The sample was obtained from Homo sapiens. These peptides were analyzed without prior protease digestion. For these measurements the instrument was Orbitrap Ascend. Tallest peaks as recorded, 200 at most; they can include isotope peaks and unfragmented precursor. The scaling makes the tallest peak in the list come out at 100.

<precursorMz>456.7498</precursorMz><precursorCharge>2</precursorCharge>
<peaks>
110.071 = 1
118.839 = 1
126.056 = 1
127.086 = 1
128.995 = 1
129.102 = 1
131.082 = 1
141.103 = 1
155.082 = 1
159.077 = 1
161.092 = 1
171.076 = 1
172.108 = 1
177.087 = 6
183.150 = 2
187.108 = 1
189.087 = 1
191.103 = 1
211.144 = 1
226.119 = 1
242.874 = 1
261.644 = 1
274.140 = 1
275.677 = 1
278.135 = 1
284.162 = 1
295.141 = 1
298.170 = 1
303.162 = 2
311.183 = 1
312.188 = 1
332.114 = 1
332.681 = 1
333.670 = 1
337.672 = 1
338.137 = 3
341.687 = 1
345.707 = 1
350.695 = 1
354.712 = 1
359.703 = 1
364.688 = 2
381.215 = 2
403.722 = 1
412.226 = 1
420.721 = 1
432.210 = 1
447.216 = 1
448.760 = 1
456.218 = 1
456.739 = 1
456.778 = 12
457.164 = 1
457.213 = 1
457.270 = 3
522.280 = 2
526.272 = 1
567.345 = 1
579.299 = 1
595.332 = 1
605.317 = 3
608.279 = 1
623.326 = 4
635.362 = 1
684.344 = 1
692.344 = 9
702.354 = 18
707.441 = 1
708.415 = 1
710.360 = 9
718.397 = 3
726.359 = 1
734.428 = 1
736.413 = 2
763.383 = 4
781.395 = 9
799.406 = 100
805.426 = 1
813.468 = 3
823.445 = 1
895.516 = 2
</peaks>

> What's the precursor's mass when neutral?
Evaluating 2 × (m/z − 1.00728) gives 911.485 Da.

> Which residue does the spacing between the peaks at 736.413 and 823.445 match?
The separation is 87.032, consistent with serine (S) at residue mass 87.032.

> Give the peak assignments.
177.087 is y(2) +SA; 278.135 is y(3) +T; 432.210 is y(5) +PG; 702.354 is y(8) +GRG; 799.406 is y(9) +P; 211.144 is b(2) +LP; 635.362 is b(7); 736.413 is b(8) +T; 823.445 is b(9) +S; 412.226 is b(9)^2; 159.077 is y(2)-H2O; 684.344 is y(8)-H2O; 781.395 is y(9)-H2O; 718.397 is b(8)-H2O; 359.703 is b(8)-H2O^2; 805.426 is b(9)-H2O; 183.150 is a(2); 708.415 is a(8); 127.086 is internal PG-CO; 155.082 is internal PG; 161.092 is internal TS-CO; 171.076 is internal TS-H2O; 189.087 is internal TS; 311.183 is internal PGR; 522.280 is internal PGRGPG; 312.188 is internal PGR 13C

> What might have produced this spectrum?
LPGRGPGTSA
Match probability: 0.99

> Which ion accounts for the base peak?
Peak at m/z 799.406, assigned y(9): the last 9 residues (PGRGPGTSA), charge 1+.